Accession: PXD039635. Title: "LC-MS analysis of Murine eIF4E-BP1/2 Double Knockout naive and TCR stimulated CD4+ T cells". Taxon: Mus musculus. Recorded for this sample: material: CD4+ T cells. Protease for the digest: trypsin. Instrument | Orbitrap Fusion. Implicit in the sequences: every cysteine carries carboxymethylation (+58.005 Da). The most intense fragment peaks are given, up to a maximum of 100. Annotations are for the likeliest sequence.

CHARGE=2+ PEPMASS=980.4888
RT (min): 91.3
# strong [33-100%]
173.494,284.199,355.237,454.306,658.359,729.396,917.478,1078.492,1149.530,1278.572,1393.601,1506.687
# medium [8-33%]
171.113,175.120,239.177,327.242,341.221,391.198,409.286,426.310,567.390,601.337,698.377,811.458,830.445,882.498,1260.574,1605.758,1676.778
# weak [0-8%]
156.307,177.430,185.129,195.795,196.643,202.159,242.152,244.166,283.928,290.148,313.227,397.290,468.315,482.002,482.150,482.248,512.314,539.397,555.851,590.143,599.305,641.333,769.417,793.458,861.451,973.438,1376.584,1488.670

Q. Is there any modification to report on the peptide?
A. None to report.

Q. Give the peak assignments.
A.
175.12: y1+ +R
290.15: y2+ +D
391.20: y3+ +T
601.34: y5+ +PI
658.36: y6+ +G
729.40: y7+ +A
830.45: y8+ +T
917.48: y9+ +S
1078.49: y10+ +C
1149.53: y11+ +A
1278.57: y12+ +E
1393.60: y13+ +D
1506.69: y14+ +L
1605.76: y15+ +V
1676.78: y16+ +A
171.11: b2+ +GI
284.20: b3+ +L
355.24: b4+ +A
454.31: b5+ +V
567.39: b6+ +L
811.46: b8+ +DE
882.50: b9+ +A
641.33: y6-NH3+
1260.57: y12-H2O+
1376.58: y13-NH3+
1488.67: y14-H2O+
793.46: b8-H2O+
327.24: a4+
426.31: a5+
539.40: a6+
185.13: LA internal

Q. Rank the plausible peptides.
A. GILAVLDEACSTAGPITDR
Confidence in the match: 99%
Runners-up: none close

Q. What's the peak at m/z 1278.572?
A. Peak m/z 1278.572 -> y12+: the last 12 residues (EACSTAGPITDR), charge 1+.